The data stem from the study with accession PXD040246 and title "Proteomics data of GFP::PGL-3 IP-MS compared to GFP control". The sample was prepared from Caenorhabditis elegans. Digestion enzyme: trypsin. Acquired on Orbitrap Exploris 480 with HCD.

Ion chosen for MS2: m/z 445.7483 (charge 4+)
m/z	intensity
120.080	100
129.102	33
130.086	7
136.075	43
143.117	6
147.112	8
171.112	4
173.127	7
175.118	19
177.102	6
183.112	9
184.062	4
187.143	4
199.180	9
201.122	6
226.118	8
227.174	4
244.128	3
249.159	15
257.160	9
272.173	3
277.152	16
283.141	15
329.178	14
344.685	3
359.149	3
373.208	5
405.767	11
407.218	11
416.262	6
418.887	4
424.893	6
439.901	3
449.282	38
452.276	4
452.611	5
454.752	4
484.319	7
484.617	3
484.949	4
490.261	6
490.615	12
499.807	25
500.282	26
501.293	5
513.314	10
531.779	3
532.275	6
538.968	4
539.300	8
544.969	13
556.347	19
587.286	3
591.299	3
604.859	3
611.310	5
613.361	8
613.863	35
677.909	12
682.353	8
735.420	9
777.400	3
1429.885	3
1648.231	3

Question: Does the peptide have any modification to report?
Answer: Modifications to report: none.

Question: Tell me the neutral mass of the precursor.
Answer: Neutral mass = 4 × (m/z − 1.00728) = 1778.964 Da.

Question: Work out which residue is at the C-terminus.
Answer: Arginine, R.

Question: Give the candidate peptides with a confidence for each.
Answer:
1. FYDKDLTSGLRPVLR	secure

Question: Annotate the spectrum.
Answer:
120.08 → immonium F
136.08 → immonium Y
143.12 → internal GL-CO
171.11 → internal GL
175.12 → y1
244.13 → internal DK
283.14 → a2
405.77 → y7++
449.28 → y8++
452.28 → y12+++
452.61 → y12+++ isotope
484.32 → y4
490.62 → y13+++
499.81 → y9++
544.97 → y14+++
556.35 → y10++
604.86 → y11-H2O++
613.86 → y11++
677.91 → y12++
735.42 → y13++

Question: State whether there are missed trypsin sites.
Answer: The number of missed sites is 1: after K4.